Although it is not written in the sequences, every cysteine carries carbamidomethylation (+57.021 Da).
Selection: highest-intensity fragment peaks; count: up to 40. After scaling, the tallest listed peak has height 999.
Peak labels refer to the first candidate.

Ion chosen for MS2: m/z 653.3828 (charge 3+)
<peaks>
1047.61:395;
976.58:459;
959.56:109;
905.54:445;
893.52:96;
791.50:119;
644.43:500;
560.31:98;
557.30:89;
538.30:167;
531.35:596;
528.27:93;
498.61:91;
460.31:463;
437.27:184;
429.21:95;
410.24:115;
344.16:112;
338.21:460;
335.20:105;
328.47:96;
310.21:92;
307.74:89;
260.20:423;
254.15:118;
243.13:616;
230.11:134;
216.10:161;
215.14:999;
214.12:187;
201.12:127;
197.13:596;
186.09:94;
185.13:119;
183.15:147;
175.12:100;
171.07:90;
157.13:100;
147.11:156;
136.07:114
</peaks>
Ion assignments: y1 (147.11), y2 (260.20), y4 (460.31), y5 (531.35), y6 (644.43), y7 (791.50), y8 (905.54), y9 (976.58), y10 (1047.61), b2 (243.13), y9-17 (959.56), b3-18 (338.21), b4-18 (437.27), b8-18 (893.52), a2 (215.14), internal LA-28 (157.13), internal LA (185.13), internal AN (186.09), internal SL (201.12), internal VN (214.12), internal NT (216.10), internal TQ (230.11), internal NTQ (344.16)
Proposed peptide: EIIVNTQLAANFLASLLK [0.99]
Precursor error: +0.9 ppm; Explained intensity: 75%; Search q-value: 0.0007; Protein: Ribosomal protein (PTTT1_LOCUS25626, A0A8J9X2Z5); Residues: 189-206; Taxon: Phaeodactylum tricornutum; Observed mass: 1957.127 Da

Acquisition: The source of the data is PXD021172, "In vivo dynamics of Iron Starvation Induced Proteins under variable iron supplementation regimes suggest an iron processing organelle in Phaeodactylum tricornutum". This one is from Phaeodactylum tricornutum. Experimental condition: material: cells. The proteins had been digested by trypsin. Run on Q Exactive Plus.